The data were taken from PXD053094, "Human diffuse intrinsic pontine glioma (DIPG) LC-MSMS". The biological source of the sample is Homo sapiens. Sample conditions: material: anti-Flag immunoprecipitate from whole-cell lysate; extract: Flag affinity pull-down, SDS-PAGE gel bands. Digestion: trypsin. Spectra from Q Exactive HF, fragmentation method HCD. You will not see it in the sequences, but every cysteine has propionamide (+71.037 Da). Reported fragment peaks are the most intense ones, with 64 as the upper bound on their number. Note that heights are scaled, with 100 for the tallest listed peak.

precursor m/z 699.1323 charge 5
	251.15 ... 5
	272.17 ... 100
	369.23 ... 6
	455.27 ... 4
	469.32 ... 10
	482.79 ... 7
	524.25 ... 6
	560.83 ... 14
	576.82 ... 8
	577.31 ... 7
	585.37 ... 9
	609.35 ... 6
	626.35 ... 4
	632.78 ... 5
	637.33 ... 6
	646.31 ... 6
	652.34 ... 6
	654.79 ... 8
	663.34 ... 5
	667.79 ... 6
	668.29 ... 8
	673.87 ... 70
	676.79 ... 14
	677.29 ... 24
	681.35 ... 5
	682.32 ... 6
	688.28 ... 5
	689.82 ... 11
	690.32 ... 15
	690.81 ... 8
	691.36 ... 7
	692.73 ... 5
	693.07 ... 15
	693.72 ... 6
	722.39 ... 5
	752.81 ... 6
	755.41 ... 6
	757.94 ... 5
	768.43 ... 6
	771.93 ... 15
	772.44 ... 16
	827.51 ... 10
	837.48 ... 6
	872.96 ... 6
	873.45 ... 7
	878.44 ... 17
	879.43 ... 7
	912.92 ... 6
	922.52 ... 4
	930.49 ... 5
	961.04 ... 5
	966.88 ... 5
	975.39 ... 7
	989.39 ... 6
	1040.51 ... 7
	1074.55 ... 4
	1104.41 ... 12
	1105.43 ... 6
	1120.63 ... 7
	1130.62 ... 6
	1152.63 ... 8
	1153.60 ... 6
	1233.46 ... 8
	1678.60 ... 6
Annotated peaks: y2 +PR at 272.17, y4 +HD at 524.25, y11++ at 688.28, y12++ +E at 752.81, y16++ at 975.39, b4 at 469.32, b10 at 1120.63, b10++ at 560.83, b11++ +P at 609.35, b12++ +E at 673.87, b13++ +P at 722.39, b14++ +V at 771.93, b16++ +SD at 872.96, b18+++ +NE at 663.34, y16-NH3++ at 966.88, internal IH at 251.15, internal PVSRPD at 652.34
Potential peptides: {"KVQIPVSRPDPEPVSDNEEDSYDEEIHDPR": 0.90}
Chemical formula: C148H227N41O57 | Calculated mass: 3490.6124 Da | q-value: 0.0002 | Protein: Tight junction protein 1 (TJP1, Q07157) | Location: 111-140 | Species: Homo sapiens | Observed mass: 3490.625 Da | Residues the ladder does not order: K1-I4, P5-D10, S15-D16, N17-E18, D20-I26, H27-D28, P29-R30